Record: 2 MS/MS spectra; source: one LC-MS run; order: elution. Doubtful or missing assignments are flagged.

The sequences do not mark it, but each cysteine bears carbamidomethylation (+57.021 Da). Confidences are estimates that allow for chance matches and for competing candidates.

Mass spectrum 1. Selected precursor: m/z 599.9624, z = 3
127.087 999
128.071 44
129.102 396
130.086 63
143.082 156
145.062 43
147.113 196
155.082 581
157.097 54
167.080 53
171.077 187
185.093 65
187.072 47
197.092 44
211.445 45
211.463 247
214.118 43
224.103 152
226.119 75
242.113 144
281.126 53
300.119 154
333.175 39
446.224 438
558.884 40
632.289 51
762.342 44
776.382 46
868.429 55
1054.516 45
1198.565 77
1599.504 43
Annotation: 127.09 = a2, 129.10 = y1-H2O, 130.09 = y1-NH3, 143.08 = internal GP[+15.9949]-CO, 145.06 = internal SG, 147.11 = y1, 155.08 = b2, 157.10 = internal PS-CO, 167.08 = internal PS-H2O, 171.08 = internal GP[+15.9949], 185.09 = internal PS, 187.07 = internal GE, 214.12 = a3, 224.10 = b3-H2O, 242.11 = b3, 281.13 = b4-H2O, 300.12 = internal GEP[+15.9949], 333.18 = y3, 446.22 = y4, 632.29 = y6
Suggested sequence: GPSGP[+15.9949]QGIRGDKGEP[+15.9949]GEK
Estimated confidence: 30%
Other candidates: none of these - 70%

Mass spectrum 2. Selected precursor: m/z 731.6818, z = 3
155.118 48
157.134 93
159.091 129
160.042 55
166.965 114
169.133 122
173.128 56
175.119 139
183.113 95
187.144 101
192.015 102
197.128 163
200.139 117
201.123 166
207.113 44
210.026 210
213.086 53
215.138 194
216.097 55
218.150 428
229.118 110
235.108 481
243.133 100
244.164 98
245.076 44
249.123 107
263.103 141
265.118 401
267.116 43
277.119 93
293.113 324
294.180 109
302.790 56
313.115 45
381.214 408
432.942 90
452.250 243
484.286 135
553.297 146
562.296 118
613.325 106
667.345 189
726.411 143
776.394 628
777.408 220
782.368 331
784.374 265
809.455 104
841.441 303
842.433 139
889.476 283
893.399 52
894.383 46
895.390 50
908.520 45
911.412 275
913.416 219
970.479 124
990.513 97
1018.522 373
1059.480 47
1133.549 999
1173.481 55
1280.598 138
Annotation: 200.14 = y2-H2O, 201.12 = y2-NH3, 207.11 = internal AY-CO, 215.14 = internal EL-CO, 216.10 = internal NT, 218.15 = y2, 229.12 = internal DL, 235.11 = internal AY, 243.13 = internal EL, 245.08 = internal ED, 249.12 = internal FE-CO, 263.10 = internal DF, 265.12 = a2, 277.12 = internal FE, 293.11 = b2, 381.21 = y3, 452.25 = y4, 484.29 = internal LRVD, 553.30 = y5, 562.30 = b4, 667.35 = y6, 776.39 = b6, 782.37 = y7, 889.48 = b7, 893.40 = y8-H2O, 894.38 = y8-NH3, 895.39 = y8-NH3 isotope, 911.41 = y8, 1018.52 = b8, 1133.55 = b9
Suggested sequence: YELRVDLEDFEN[+0.9840]NTAYAK picked at isotope +2
Estimated confidence: 70%
Other candidates: YELRVDLEDFENN[+0.9840]TAYAK picked at isotope +2 - 20%
Taxon: Homo sapiens

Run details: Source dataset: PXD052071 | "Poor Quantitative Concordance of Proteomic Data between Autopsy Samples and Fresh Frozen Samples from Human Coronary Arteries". Sampled organism(s): Homo sapiens. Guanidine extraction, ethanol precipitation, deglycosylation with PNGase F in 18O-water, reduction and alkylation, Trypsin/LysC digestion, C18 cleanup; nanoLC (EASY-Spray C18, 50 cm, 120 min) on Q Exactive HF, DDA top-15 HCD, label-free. Sample conditions: material: left anterior descending coronary artery, distal segment. Digested with trypsin. Mass spectrometer: Q Exactive HF. Fragmentation method: HCD.